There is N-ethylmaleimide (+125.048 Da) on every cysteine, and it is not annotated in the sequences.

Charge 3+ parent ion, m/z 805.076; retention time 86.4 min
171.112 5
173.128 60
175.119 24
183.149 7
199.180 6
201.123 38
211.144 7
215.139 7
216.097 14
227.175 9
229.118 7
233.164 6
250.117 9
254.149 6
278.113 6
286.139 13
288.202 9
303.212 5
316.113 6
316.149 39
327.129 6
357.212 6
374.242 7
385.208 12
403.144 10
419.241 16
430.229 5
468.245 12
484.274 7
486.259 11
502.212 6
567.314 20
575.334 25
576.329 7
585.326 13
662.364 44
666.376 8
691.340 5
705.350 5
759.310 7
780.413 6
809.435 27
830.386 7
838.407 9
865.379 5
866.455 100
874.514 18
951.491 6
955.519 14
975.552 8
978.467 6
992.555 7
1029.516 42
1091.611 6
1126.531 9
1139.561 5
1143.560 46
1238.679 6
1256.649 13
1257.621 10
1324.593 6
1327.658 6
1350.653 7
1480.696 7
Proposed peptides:
  TVDIGVVSAEDALNYGFSGVMLR	0.99
Modifications: none
Monoisotopic mass: 2412.1995 Da
Backbone bonds with an ion: 14 of 22
Stretches of unproven order: T1-V2, I4-G5, V7-A12, G19-V20
Fragment annotation: 171.112 int(IG), 173.128 a2, 175.119 y1, 201.123 b2, 229.118 int(DI), 250.117 int(NY-CO), 278.113 int(NY), 286.139 int(DIG), 288.202 y2, 316.113 int(AED), 316.149 b3, 357.212 int(VVSA), 385.208 int(VDIG), 403.144 int(SAED), 419.241 y3, 468.245 b5-H2O, 486.259 b5, 567.314 b6-H2O, 575.334 y5, 585.326 b6, 662.364 y6, 666.376 b7-H2O, 809.435 y7, 866.455 y8, 1029.516 y9, 1126.531 y10-NH3, 1139.561 b12-H2O, 1143.560 y10, 1256.649 y11

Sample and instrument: The material is from Rattus norvegicus. The sample: material: cardiac mitochondria; treatment: ex vivo ischemia-reperfusion; medium: hyperglycemic Krebs-Henseleit buffer. Protease for the digest: trypsin. These spectra were measured on Q Exactive HF.